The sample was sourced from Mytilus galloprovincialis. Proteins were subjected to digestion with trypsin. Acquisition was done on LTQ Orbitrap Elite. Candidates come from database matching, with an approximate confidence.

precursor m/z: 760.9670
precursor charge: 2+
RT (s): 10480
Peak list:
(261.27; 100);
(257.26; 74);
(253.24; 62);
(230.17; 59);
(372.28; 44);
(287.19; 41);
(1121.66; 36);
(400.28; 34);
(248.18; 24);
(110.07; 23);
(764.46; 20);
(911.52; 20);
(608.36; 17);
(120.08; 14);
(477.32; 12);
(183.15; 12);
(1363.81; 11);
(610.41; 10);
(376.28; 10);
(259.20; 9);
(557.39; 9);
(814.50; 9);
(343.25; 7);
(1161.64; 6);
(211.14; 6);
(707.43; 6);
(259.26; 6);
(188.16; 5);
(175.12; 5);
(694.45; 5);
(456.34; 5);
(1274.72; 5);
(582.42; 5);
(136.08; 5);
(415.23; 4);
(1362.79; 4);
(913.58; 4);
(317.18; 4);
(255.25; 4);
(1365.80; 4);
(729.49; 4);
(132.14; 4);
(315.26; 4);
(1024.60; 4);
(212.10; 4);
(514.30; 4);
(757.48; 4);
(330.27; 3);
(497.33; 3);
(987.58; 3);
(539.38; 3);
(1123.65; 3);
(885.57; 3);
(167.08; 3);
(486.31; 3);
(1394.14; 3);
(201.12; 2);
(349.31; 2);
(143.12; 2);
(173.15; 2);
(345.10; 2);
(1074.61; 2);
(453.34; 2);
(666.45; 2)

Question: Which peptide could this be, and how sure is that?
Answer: [TMT6plex]-GIPIFGVMTK[TMT6plex] (0.99)

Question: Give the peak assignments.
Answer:
- imm F, 120.08
- tag ion, 230.17
- a1, 259.20
- b1, 287.19
- a2, 372.28
- y1, 376.28
- b2, 400.28
- PIFG internal, 415.23
- y2, 477.32
- b3, 497.33
- PIFGV internal, 514.30
- a4, 582.42
- y3, 608.36
- b4, 610.41
- y4, 707.43
- a5, 729.49
- b5, 757.48
- y5, 764.46
- b6, 814.50
- a7, 885.57
- y6, 911.52
- b7, 913.58
- y7, 1024.60
- y8, 1121.66

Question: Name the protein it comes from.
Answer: Uncharacterized protein (MGAL_10B006005, A0A8B6CRP4), residues 214 to 223 (not unique: other genes encoding it, 1).